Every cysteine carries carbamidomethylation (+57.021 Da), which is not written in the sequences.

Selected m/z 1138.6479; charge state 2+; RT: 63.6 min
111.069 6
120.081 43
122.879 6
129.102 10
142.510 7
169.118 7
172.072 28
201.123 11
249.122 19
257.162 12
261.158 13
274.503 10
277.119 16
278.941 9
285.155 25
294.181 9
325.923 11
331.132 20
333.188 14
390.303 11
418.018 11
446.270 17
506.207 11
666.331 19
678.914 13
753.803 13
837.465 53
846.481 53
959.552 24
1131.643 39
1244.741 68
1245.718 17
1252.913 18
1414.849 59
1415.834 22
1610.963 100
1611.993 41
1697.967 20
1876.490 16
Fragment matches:
mz,ion
333.19,y3
446.27,y4
846.48,y8
959.55,y9
1131.64,y11
1244.74,y12
1414.85,y14
1610.96,y16
1697.97,y17
172.07,b2
285.16,b3
666.33,b6
257.16,a3
261.16,int(IF)
120.08,immonium F
Top hit: GNIFFSPVGILTAIGMVLLGTR 0.99
PTMs: none; Precursor mass error: +2.2 ppm; From protein: Serpin B13 (SERPINB13, Q9UIV8); Organism: Homo sapiens; Neutral mass: 2275.281 Da

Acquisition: Taxonomy: Homo sapiens. The method of fragmentation was HCD.